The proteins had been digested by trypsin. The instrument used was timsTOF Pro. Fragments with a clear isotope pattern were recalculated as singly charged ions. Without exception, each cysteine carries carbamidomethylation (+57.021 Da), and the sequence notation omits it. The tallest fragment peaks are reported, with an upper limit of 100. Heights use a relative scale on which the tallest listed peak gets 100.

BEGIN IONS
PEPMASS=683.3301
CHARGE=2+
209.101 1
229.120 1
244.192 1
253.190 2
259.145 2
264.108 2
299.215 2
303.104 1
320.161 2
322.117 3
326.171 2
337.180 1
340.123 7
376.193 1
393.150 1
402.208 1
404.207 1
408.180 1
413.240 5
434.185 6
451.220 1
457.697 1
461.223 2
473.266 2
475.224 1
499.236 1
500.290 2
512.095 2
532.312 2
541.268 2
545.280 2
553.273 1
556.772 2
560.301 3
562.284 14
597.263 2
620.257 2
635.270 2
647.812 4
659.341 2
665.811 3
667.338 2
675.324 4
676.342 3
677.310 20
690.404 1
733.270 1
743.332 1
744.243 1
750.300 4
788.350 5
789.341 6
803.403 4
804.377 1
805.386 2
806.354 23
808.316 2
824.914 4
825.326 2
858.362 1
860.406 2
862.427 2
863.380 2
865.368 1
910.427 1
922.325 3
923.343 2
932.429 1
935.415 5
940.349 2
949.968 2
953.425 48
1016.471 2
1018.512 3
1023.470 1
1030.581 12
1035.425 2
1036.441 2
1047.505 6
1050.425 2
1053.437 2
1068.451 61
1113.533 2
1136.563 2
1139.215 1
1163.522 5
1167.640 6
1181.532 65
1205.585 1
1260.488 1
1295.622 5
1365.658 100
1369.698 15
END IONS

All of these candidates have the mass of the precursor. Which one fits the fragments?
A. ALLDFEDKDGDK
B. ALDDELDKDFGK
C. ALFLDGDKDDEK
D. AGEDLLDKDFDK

Best fit: A
Matches among the b and y ions: 11 for A, 2 for B, 4 for C and 1 for D.

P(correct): 0.99
Identified fragments:
434.185  y4+
562.284  y5+
677.310  y6+
806.354  y7+
953.425  y8+
1068.451  y9+
1181.532  y10+
647.812  y11++
413.240  b4+
804.377  b7+
1047.505  b9+
788.350  y7-H2O+
935.415  y8-H2O+
1163.522  y10-H2O+
1365.658  precursor+
229.120  internal LD